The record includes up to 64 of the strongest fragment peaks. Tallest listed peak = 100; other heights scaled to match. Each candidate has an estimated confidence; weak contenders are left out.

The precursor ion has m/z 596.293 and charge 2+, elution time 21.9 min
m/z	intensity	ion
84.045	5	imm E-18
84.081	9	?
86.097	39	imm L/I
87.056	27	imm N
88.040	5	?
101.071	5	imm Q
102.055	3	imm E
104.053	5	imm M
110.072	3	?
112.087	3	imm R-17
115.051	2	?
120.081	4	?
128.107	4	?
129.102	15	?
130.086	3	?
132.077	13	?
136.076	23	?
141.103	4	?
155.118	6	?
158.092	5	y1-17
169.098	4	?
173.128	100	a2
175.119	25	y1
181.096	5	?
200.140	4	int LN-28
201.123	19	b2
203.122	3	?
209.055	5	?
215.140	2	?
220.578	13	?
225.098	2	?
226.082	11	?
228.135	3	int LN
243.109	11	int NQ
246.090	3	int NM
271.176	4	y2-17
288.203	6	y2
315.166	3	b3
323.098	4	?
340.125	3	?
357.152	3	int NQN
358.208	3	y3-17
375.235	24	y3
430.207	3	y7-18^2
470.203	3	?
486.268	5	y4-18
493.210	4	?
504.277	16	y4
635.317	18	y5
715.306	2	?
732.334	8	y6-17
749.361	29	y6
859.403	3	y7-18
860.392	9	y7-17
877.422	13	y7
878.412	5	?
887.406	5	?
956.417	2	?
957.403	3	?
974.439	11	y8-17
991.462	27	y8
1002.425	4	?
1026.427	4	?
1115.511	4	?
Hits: {"SLNQNMESLR": "99%"}
Chemical formula: C47H82N16O18S | Theoretical neutral mass: 1190.5714 Da | Share of listed intensity explained: 71% | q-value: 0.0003

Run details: Peptides were produced with trypsin as the protease. MS/MS on Q Exactive HF, fragmentation by HCD.